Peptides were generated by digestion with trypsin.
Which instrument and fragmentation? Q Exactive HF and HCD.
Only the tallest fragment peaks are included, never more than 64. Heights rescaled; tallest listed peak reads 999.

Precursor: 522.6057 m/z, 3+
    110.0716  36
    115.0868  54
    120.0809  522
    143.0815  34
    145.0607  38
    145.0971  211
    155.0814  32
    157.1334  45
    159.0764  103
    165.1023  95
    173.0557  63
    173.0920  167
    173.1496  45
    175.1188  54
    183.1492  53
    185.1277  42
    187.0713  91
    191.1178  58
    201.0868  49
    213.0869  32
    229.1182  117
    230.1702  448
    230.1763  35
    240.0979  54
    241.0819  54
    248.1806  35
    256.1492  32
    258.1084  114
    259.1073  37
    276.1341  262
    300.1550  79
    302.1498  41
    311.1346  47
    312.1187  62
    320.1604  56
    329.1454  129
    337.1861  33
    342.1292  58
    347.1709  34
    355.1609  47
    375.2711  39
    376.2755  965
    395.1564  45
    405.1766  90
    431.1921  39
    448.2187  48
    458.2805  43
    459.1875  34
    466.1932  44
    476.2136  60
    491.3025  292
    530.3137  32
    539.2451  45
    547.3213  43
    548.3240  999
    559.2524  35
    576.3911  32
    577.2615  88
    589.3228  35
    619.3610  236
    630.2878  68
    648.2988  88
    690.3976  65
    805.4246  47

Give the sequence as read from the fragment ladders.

The precursor at m/z 522.6057 with charge 3+ has a neutral mass of 1564.795 Da.

y series, C-terminal residue first, counted from water plus a proton (19.018):
y1 376.2755: +357.2577 = K(+229.16)
y2 491.3025: +115.0270 = D
y3 548.3240: +57.0215 = G
y4 619.3610: +71.0370 = A
y5 690.3976: +71.0366 = A
y6 805.4246: +115.0270 = D
Between the last y ion and the whole peptide (MH+): 760.38 = residues not identified by this step

b-ion series, N-terminus onward, starting at 1.007 (a proton):
b2 173.0920: +172.0847 = perhaps A + T (order unknown)
b3 320.1604: +147.0684 = F
b4 448.2187: +128.0583 = Q
b5 577.2615: +129.0428 = E
b6 648.2988: +71.0373 = A

Joining the ladders at b 648.2988 and y 805.4246: 113.09 = L/I

Result: <172.0847>FQEALDAAGDK(+229.16), incomplete where a mass is shown. Read L as L or I.

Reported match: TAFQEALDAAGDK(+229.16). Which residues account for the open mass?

172.0847: TA, 172.085 by calculation
Calculated mass 1564.794 Da; observed 1564.795 Da.

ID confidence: very high
Peak labels: y3 = 548.3240, y1 = 376.2755, imm. F = 120.0809, intact tag = 230.1702, y2 = 491.3025, FQ internal = 276.1341, y4 = 619.3610, a2 = 145.0971, b2 = 173.0920, QEA internal = 329.1454, LD internal = 229.1182, QE internal = 258.1084, DA-CO internal = 159.0764, DA internal = 187.0713, FQE internal = 405.1766, b6 = 648.2988, b5 = 577.2615, ALD internal = 300.1550, b6-H2O = 630.2878, y5 = 690.3976, GD internal = 173.0557, AFQE internal = 476.2136, b3 = 320.1604, QE-H2O internal = 240.0979, AA-CO internal = 115.0868, EA internal = 201.0868, b4 = 448.2187, y6 = 805.4246, QEA-H2O internal = 311.1346, AL-CO internal = 157.1334, AL internal = 185.1277, b3-H2O = 302.1498, b4-NH3 = 431.1921, GD-CO internal = 145.0607, b5-H2O = 559.2524, AA internal = 143.0815, AFQ internal = 347.1709, y5-NH3++ = 337.1861, y3-H2O = 530.3137, b2-H2O = 155.0814